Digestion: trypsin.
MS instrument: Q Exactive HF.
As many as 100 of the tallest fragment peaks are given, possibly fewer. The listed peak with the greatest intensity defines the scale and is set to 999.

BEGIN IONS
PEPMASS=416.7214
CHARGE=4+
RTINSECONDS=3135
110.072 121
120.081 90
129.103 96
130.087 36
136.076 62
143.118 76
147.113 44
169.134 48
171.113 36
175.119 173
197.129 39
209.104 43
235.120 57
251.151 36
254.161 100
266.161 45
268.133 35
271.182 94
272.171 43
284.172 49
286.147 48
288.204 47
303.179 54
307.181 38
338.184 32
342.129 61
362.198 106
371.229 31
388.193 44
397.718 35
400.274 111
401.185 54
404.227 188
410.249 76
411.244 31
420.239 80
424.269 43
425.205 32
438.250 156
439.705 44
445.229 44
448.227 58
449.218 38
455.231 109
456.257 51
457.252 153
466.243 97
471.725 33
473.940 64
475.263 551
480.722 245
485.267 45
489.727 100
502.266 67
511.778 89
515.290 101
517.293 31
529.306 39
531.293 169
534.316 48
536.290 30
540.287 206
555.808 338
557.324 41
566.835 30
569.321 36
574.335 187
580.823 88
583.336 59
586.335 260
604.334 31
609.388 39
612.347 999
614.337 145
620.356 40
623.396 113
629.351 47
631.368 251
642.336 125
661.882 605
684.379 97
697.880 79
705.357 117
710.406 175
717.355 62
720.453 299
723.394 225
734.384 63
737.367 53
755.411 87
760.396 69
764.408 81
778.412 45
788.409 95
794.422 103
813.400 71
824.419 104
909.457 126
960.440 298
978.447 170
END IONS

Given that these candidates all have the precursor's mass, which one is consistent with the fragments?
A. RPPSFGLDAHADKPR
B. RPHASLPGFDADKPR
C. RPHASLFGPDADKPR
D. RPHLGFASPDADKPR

The answer is A, RPPSFGLDAHADKPR.

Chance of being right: 99%
Fragment ions: 175.119 is y1 | 272.171 is y2 | 400.274 is y3 | 515.290 is y4 | 586.335 is y5 | 723.394 is y6 | 362.198 is y6^2 | 794.422 is y7 | 397.718 is y7^2 | 909.457 is y8 | 455.231 is y8^2 | 511.778 is y9^2 | 540.287 is y10^2 | 254.161 is b2 | 438.250 is b4 | 642.336 is b6 | 755.411 is b7 | 420.239 is b4-H2O | 410.249 is a4 | 502.266 is PSFGL internal | 110.072 is immonium H | 120.081 is immonium F